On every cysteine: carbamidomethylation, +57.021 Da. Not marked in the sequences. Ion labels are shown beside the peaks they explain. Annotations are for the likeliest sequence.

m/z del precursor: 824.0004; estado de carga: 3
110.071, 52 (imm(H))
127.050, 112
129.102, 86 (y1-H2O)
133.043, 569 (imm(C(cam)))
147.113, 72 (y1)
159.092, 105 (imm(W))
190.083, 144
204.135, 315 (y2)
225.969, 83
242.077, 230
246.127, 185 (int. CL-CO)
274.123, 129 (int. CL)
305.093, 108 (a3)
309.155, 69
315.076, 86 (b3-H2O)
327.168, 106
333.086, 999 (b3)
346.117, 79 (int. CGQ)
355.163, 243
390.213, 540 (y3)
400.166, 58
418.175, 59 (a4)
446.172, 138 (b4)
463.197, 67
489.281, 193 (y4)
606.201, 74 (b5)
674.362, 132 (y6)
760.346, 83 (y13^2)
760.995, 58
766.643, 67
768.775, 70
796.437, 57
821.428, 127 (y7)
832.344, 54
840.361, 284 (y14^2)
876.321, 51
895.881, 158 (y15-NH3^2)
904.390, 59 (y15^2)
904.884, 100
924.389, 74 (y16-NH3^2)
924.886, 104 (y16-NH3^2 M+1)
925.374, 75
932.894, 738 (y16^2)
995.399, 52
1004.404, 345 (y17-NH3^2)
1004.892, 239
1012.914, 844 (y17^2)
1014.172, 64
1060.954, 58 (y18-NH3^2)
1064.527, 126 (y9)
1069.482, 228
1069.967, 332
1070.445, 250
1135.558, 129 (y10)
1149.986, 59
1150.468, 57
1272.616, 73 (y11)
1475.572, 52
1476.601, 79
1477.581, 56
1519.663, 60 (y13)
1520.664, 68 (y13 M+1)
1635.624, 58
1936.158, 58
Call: GDCLCGQCSCHANEFGQVWGK (secure, 99%)
Mods: only the fixed ones; Chemical formula: C100H148N32O34S4; Theoretical neutral mass: 2468.9719 Da; Intensity explained: 69%; Cleavages seen: 15 of 20; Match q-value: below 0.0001

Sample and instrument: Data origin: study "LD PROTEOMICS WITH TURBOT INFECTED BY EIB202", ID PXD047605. Sample source (organism): Scophthalmus maximus. The sample: material: liver lipid droplets; time: 48 hours post-injection; treatment: PBS injection (control). The peptides result from digestion with trypsin. The mass spectrometer used was Q Exactive HF, with HCD as the fragmentation method.